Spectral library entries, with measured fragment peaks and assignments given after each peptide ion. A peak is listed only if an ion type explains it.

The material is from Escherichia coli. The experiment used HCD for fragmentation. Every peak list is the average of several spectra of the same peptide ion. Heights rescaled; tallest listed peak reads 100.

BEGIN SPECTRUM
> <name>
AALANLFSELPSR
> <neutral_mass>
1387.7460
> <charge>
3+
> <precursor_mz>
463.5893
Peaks
peak 102.0561 11 [immonium E]
peak 115.0877 25 [a2]
peak 120.0816 100 [immonium F]
peak 143.0823 14 [b2]
peak 175.1199 19 [y1]
peak 180.1064 11 [y3++]
peak 183.1501 5 [internal-LP-CO]
peak 186.0881 10 [internal-AN]
peak 211.1451 8 [internal-LP]
peak 217.0820 8 [internal-SE]
peak 228.1353 6 [y4-NH3++]
peak 256.1668 9 [b3]
peak 262.1523 6 [y2]
peak 342.1773 15 [y3-NH3]
peak 359.2053 67 [y3]
peak 370.2099 7 [internal-ALAN]
peak 375.2045 15 [internal-NLF]
peak 424.2201 10 [b5-NH3]
peak 441.2488 9 [b5]
peak 472.2924 31 [y4]
peak 537.3068 8 [b6-NH3]
peak 554.3352 10 [b6]
peak 583.3244 6 [y5-H2O]
peak 601.3336 16 [y5]
peak 688.3656 57 [y6]
peak 817.4246 5 [y7-H2O]
peak 835.4343 15 [y7]
END SPECTRUM
Reliability: near certain

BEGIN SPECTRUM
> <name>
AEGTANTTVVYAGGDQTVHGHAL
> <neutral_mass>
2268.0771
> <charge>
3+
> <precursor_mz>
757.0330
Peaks
peak 159.0762 13 [internal-GT]
peak 171.1492 42 [internal-VV-CO]
peak 173.0921 81 [a2]
peak 173.1280 20 [internal-TV-CO]
peak 185.1286 15 [y2-H2O]
peak 187.0710 11 [internal-EG]
peak 199.1441 66 [internal-VV]
peak 201.0869 67 [b2]
peak 201.1233 40 [internal-TV]
peak 216.0977 17 [internal-NT]
peak 235.1444 12 [internal-VY-CO]
peak 258.1085 21 [b3]
peak 263.1394 10 [internal-VY]
peak 300.1906 12 [internal-TVV]
peak 340.1980 11 [y3]
peak 341.1455 23 [b4-H2O]
peak 359.1578 15 [b4]
peak 397.2197 24 [y4]
peak 412.1813 11 [b5-H2O]
peak 517.7557 8 [y10++]
peak 534.2786 54 [y5]
peak 546.2641 20 [y11++]
peak 581.7833 24 [y12++]
peak 633.3500 14 [y6]
peak 663.3147 35 [y13++]
peak 712.8485 25 [y14++]
peak 734.3953 15 [y7]
peak 762.3839 12 [y15++]
peak 827.3876 18 [b9-H2O]
peak 862.4498 13 [y8]
peak 926.4603 12 [b10-H2O]
peak 977.4778 11 [y9]
peak 1034.4996 23 [y10]
peak 1091.5221 100 [y11]
peak 1162.5609 75 [y12]
peak 1325.6241 79 [y13]
peak 1424.6927 44 [y14]
peak 1523.7657 11 [y15]
END SPECTRUM
Reliability: near certain